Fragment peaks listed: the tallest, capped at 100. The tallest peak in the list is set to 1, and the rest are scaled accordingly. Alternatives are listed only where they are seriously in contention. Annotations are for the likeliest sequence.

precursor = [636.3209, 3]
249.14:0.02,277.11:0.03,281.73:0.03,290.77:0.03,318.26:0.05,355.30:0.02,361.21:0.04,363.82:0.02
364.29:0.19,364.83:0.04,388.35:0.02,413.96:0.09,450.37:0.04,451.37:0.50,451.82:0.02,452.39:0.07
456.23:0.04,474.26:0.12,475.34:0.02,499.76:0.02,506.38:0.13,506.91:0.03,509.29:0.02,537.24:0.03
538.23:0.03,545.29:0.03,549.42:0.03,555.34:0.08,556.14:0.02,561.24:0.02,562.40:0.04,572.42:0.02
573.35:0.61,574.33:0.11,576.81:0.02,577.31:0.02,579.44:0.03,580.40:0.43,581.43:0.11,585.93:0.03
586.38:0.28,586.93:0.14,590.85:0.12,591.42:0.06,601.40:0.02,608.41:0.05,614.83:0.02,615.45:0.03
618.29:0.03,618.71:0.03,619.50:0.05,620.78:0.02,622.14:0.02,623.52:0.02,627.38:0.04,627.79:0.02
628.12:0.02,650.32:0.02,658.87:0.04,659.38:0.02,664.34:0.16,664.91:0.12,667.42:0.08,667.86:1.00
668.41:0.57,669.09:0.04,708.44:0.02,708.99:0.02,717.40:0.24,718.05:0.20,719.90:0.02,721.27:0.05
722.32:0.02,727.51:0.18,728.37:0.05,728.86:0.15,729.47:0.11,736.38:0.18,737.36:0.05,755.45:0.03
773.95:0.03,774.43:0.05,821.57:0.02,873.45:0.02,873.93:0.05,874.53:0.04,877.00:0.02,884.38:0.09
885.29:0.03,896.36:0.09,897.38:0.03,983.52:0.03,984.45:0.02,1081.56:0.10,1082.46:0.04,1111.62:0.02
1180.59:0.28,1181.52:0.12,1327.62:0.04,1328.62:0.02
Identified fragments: 451.37: y1; 580.40: y2; 290.77: y2 2+; 727.51: y3; 364.29: y3 2+; 413.96: y4 2+; 506.38: y6 2+; 586.38: y7 2+; 667.86: y8 2+; 717.40: y9 2+; 773.95: y10 2+; 361.21: b4; 474.26: b5; 573.35: b6; 736.38: b7; 896.36: b8; 1081.56: b10; 1180.59: b11; 590.85: b11 2+; 1327.62: b12; 664.34: b12 2+; 728.86: b13 2+; 562.40: y2-H2O; 456.23: b5-H2O; 555.34: b6-H2O; 475.34: b5 iso1; 556.14: b6-H2O iso1; 574.33: b6 iso1; 581.43: y2 iso1; 728.37: y3 iso1; 737.36: b7 iso1; 897.38: b8 iso1; 1082.46: b10 iso1; 1181.52: b11 iso1; 1328.62: b12 iso1
Shortlist:
  SSGEIVYC[Carbamidomethyl]GQVFEK[TMTpro] - firm
Modified residues: carbamidomethylation on C8 and a TMTpro tag on K14 | Mass error: -3.1 ppm | Explained intensity: 66% | Protein: Large ribosomal subunit protein eL20 (RPL18A, Q02543) | Measured neutral mass: 1905.941 Da

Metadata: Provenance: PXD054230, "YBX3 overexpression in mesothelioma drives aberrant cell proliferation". organism=Homo sapiens. Recorded for this sample: material: cultured cells; extract: OOPS interface (RNA-bound proteins); mixed conditions: mesothelioma patient-derived cell lines 7T, 8T, 13T and healthy primary control cells. The proteins were cleaved with trypsin. Run on Orbitrap Fusion Lumos, fragmented with CID. MS2 resolution: low (0.5 m/z tolerance).